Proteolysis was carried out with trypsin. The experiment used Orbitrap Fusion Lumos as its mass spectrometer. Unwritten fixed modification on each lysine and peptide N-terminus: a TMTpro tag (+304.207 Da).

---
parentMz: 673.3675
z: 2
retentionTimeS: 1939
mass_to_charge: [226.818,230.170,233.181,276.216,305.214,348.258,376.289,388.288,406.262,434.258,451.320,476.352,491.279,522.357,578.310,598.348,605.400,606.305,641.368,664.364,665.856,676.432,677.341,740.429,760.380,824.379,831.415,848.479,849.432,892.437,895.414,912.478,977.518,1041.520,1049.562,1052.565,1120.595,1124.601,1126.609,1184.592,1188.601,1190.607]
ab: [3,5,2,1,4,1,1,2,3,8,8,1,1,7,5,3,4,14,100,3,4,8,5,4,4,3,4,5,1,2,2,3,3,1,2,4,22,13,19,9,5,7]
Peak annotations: y(1) 451.320, y(2) 522.357, y(4) 740.429, y(6) 912.478, b(1) 434.258, b(2) 491.279, b(3) 606.305, b(4) 677.341, b(5) 824.379, b(6) 895.414, y(4)-CH4SO 676.432, y(6)-CH4SO 848.479, b(5)-CH4SO 760.380, b(6)-CH4SO 831.415, a(1) 406.262, a(3) 578.310, parent-CH4SO++ 641.368, parent-H2O++ 664.364, cleaved tag 305.214
Peptide: EGDAM(ox)AK, confident
Mods: oxidation on M5
Chemical formula: C44[13C]14H98N10[15N]4O19S
Theoretical neutral mass: 1344.7204 Da
Error: +0.0 ppm
Matched intensity: 62%
Residues whose order the peaks leave open: none